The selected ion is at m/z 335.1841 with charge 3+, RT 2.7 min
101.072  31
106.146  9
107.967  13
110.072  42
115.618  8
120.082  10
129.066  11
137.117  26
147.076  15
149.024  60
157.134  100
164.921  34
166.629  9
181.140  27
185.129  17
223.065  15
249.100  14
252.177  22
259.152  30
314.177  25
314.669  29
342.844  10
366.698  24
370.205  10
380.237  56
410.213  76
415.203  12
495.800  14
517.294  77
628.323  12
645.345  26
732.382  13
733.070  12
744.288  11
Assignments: 181.140 y1 +R(+6.02) | 252.177 y2 +A | 380.237 y3 +Q | 517.294 y4 +H | 259.152 y4^2 | 732.382 y6 +SQ | 366.698 y6^2 | 410.213 y7^2 +S | 185.129 b2 +AL | 628.323 y5-17 | 314.669 y5-17^2 | 157.134 a2 | 101.072 imm Q | 110.072 imm H
Call: ALSSQHQAR(+6.02)
Conf.: secure, 99%
Chemical formula: C34[13C]6H68N16O14
Precursor error: +0.2 ppm
Cleavages seen: 6 of 8
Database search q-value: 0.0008
Residues whose order the peaks leave open: A1-L2, S4-Q5

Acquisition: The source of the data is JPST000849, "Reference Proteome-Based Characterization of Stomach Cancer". Sample: Homo sapiens. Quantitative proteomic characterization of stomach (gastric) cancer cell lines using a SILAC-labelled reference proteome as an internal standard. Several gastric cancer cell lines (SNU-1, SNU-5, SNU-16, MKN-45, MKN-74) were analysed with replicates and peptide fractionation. Conditions of this sample: strain: MKN-74; material: cells; health: stomach cancer; fraction: fraction 7. Protease: trypsin. Peptides were fragmented with HCD and the spectra were recorded on Q Exactive.